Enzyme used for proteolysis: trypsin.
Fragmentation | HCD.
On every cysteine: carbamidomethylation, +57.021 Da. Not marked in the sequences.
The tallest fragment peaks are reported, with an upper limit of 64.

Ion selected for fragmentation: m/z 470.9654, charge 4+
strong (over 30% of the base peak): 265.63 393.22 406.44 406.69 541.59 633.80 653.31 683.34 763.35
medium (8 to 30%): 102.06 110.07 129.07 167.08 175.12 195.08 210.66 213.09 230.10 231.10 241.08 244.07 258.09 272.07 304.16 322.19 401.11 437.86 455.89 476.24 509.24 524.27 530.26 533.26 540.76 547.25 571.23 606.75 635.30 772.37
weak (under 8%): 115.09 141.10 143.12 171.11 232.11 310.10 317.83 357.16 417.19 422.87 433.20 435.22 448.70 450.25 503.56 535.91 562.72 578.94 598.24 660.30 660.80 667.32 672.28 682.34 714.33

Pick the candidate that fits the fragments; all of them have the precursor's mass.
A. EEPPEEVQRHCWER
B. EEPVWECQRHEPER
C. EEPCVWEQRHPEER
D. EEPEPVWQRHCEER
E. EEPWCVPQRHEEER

Answer C: EEPCVWEQRHPEER. How many b and y ions match? 5 for A, 10 for B, 16 for C, 6 for D and 8 for E.

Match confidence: confident, 99%
Labelled peaks: 102.06: a1, 110.07: Imm-H, 175.12: y1, 230.10: int PC-CO, 231.10: a2, 241.08: b2-H2O, 258.09: int PC, 265.63: y4++, 304.16: y2, 317.83: y7+++, 357.16: int PCV, 406.44: y12++++, 406.69: y12++++ isotope, 422.87: y9+++, 433.20: y3, 455.89: y10+++, 476.24: y7++, 509.24: y11+++, 530.26: y4, 540.76: y8++, 541.59: y12+++, 633.80: y9++, 667.32: y5, 672.28: int PCVWE, 683.34: y10++, 763.35: y11++